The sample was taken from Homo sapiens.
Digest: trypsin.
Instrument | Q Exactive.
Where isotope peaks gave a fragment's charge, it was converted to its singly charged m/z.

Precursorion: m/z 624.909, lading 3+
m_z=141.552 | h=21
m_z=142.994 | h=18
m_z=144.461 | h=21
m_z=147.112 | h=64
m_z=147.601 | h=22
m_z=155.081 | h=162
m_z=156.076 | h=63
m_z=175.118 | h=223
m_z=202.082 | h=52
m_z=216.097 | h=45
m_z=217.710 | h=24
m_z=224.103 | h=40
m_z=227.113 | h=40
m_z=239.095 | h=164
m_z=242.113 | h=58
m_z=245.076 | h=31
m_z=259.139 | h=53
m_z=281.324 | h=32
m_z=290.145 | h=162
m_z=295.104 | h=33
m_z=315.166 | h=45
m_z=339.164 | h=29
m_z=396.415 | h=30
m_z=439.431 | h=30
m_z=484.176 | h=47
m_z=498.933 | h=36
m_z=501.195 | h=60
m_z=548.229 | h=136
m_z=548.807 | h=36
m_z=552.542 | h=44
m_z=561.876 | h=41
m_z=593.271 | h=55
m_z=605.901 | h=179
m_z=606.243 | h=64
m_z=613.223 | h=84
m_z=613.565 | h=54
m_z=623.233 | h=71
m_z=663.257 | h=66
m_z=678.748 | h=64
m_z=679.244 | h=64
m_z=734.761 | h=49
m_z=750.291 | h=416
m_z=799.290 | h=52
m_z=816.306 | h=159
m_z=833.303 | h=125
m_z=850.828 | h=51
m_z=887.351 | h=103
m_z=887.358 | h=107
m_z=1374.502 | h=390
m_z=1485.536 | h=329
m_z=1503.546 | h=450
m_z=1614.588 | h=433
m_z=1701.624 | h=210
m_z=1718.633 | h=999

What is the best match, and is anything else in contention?
GPSQEEEDNHSDEEDR
Confidence in the match: 0.99
Next best: none close

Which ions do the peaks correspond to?
* 1718.63 = y14
* 1503.55 = y12
* 1614.59 = y13-NH3
* 750.29 = y6
* 1374.50 = y11
* 1485.54 = y12-H2O
* 175.12 = y1
* 605.90 = y15^3+
* 155.08 = b2
* 290.15 = y2
* 816.31 = y13^2+
* 548.23 = y4
* 887.35 = y7
* 623.23 = y10^2+
* 663.26 = y5
* 679.24 = y11-NH3^2+
* 678.75 = y11-H2O^2+
* 501.20 = y8^2+
* 242.11 = b3
* 216.10 = int(SQ)
* 224.10 = b3-H2O
* 245.08 = int(ED)